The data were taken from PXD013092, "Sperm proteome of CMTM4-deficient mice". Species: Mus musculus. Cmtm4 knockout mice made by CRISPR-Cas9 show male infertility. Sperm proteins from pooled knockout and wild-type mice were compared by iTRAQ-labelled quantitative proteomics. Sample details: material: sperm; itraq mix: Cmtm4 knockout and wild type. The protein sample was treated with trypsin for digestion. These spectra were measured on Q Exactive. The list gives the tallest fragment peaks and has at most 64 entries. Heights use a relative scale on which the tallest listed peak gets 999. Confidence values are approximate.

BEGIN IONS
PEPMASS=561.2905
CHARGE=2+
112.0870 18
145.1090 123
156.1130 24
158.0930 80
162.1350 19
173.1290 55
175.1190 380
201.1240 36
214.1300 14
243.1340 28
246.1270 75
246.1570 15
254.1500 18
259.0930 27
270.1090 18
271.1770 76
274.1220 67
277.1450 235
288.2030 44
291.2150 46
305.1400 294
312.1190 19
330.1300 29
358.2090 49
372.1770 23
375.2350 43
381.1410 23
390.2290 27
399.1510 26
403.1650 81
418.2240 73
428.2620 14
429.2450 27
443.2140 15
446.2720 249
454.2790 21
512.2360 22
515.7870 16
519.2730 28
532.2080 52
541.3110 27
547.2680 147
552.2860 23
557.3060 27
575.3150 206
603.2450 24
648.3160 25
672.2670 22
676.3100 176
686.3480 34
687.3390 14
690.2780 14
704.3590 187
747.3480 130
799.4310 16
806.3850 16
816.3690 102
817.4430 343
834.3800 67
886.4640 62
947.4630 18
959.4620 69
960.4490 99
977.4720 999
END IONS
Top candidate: [+144.1021]-C[+57.0215]LEEASIR, firm
Modifications: an iTRAQ 4-plex tag on the N-terminus and carbamidomethylation on C1
Calculated monoisotopic mass: 1120.5668 Da
Matched intensity: 65%
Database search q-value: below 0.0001
From protein: Leucine rich repeat containing 37 (Lrrc37, A2A9H6)
Location: 2942-2949
Measured neutral mass: 1120.566 Da
Stretches of unproven order: none
Peaks accounted for: 175.1190 (y1), 288.2030 (y2), 375.2350 (y3), 446.2720 (y4), 575.3150 (y5), 704.3590 (y6), 817.4430 (y7), 305.1400 (b1), 418.2240 (b2), 547.2680 (b3), 676.3100 (b4), 747.3480 (b5), 834.3800 (b6), 947.4630 (b7), 158.0930 (y1-NH3), 271.1770 (y2-NH3), 358.2090 (y3-NH3), 428.2620 (y4-H2O), 429.2450 (y4-NH3), 557.3060 (y5-H2O), 686.3480 (y6-H2O), 799.4310 (y7-H2O), 816.3690 (b6-H2O), 277.1450 (a1), 390.2290 (a2), 519.2730 (a3), 648.3160 (a4), 806.3850 (a6), 552.2860 (precursor-H2O^2), 173.1290 (internal SI-CO), 201.1240 (internal SI), 243.1340 (internal LE), 259.0930 (internal EE), 312.1190 (internal EEA-H2O), 330.1300 (internal EEA), 372.1770 (internal LEE), 443.2140 (internal LEEA), 112.0870 (immonium R-NH3), 145.1090 (tag ion)